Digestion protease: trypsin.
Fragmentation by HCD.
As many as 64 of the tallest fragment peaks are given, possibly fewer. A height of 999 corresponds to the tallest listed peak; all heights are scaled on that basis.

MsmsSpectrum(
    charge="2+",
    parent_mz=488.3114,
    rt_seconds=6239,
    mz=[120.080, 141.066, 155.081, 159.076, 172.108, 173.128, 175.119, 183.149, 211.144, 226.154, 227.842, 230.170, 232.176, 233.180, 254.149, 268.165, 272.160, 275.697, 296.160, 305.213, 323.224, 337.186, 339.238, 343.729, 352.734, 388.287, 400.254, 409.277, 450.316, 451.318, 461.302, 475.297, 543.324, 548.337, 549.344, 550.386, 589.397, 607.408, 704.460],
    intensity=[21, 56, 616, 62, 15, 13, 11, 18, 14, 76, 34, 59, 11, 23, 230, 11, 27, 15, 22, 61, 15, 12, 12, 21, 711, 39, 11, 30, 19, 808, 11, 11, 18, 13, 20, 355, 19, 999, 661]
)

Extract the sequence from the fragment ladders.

With a charge of 2+, the precursor at m/z 488.3114 amounts to 974.608 Da as a neutral molecule.

In the y series, reading runs from the C-terminus and begins at water plus a proton (19.018):
y1 451.318: +432.300 = K(+304.21)
y2 550.386: +99.068 = V
y3 607.408: +57.022 = G
y4 704.460: +97.052 = P
Last y -> MH+ (whole peptide): 271.16 = an unassigned stretch

b ladder as read from the N-terminus, with a proton (1.007) as the base:
b2 159.076: +158.069 = possibly A + S, or G + T
b3 272.160: +113.084 = L/I

Putting the steps together: <158.069>LPGVK(+304.21). This is not a full sequence. L is written for L/I.

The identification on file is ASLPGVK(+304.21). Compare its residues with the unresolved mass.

- AS: calculated 158.069, observed 158.069
The peptide's calculated mass is 974.609 Da.

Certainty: 98%
Fragment matches:
| m/z | ion |
|---|---|
| 451.318 | y(1) |
| 550.386 | y(2) |
| 607.408 | y(3) |
| 704.460 | y(4) |
| 352.734 | y(4)++ |
| 409.277 | y(5)++ |
| 159.076 | b(2) |
| 272.160 | b(3) |
| 589.397 | y(3)-H2O |
| 141.066 | b(2)-H2O |
| 254.149 | b(3)-H2O |
| 155.081 | int. PG |
| 183.149 | int. LP-CO |
| 211.144 | int. LP |
| 268.165 | int. LPG |
| 305.213 | cleaved tag |